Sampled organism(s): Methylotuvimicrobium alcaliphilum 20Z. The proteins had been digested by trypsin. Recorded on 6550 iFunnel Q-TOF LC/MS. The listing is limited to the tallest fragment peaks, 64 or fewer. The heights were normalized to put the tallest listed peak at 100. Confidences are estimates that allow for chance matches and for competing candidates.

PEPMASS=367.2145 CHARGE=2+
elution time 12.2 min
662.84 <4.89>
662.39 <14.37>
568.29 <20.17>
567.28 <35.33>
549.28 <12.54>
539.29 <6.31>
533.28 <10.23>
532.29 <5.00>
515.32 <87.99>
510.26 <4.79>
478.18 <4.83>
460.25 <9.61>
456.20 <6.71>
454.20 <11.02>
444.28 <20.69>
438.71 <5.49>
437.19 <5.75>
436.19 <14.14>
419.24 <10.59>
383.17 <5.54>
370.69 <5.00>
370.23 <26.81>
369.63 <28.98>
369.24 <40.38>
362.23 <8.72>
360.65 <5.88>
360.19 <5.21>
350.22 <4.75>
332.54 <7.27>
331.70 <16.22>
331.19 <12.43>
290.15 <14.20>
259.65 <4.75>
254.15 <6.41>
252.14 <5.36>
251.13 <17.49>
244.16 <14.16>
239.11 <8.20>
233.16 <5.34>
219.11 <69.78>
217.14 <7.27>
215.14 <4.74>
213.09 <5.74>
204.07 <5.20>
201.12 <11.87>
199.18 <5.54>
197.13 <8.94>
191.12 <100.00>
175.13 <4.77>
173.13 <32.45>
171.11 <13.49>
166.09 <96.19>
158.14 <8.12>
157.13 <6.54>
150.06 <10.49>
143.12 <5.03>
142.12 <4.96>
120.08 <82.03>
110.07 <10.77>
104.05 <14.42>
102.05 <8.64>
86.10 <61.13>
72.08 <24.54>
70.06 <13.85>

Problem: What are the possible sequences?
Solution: AFALSPK
Confidence: 98%

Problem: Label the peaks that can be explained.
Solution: [(70.06, "immonium P"), (86.10, "immonium L/I"), (120.08, "immonium F"), (173.13, "int LS-28"), (191.12, "a(2)"), (201.12, "int LS"), (219.11, "b(2)"), (244.16, "y(2)"), (290.15, "b(3)"), (331.19, "y(3)"), (331.70, "y(6)^2"), (444.28, "y(4)"), (515.32, "y(5)"), (662.39, "y(6)")]

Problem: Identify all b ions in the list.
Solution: b2 and b3.

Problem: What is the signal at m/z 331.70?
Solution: The peak at m/z 331.70 belongs to y(6)^2, i.e. the last 6 residues (FALSPK), charge 2+.

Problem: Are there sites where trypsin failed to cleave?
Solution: Missed cleavages: none.